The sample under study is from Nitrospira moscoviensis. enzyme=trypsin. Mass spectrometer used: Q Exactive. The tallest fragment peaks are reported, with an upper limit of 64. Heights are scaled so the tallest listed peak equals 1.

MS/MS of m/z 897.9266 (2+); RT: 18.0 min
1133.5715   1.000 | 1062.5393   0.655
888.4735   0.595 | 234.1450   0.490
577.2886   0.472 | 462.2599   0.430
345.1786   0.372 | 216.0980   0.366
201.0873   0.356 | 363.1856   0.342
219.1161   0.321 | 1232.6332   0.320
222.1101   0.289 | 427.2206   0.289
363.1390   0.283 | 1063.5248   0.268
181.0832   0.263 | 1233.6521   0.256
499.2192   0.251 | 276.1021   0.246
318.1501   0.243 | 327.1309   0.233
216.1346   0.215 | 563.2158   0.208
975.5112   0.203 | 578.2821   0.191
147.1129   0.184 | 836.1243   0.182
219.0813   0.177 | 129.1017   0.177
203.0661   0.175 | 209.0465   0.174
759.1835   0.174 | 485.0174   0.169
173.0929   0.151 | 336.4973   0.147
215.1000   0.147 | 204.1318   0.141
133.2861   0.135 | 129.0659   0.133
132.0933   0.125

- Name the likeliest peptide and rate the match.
  AESGAM[+15.9949]VASSPTIDVESK, very high, 99%

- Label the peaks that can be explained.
  129.0659 = internal-GA, 129.1017 = y1-H2O, 147.1129 = y1, 173.0929 = a2, 201.0873 = b2, 216.0980 = internal-SGA, 216.1346 = y2-H2O, 219.0813 = internal-AM[+15.9949], 234.1450 = y2, 276.1021 = internal-GAM[+15.9949], 318.1501 = internal-AM[+15.9949]V, 327.1309 = b4-H2O, 345.1786 = y3-H2O, 363.1856 = y3, 427.2206 = internal-PTID, 462.2599 = y4, 499.2192 = b6-CH4SO, 563.2158 = b6, 577.2886 = y5, 888.4735 = y8, 975.5112 = y9, 1062.5393 = y10, 1133.5715 = y11, 1232.6332 = y12

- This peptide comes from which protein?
  TIGR00266 family protein (NITMOv2_4561, A0A0K2GJ25), residues 26 to 43.

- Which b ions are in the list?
  b2 and b6.

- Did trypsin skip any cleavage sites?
  No site was missed.

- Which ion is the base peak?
  At m/z 1133.5715 the ion is y11, which denotes the last 11 residues (ASSPTIDVESK), charge 1+.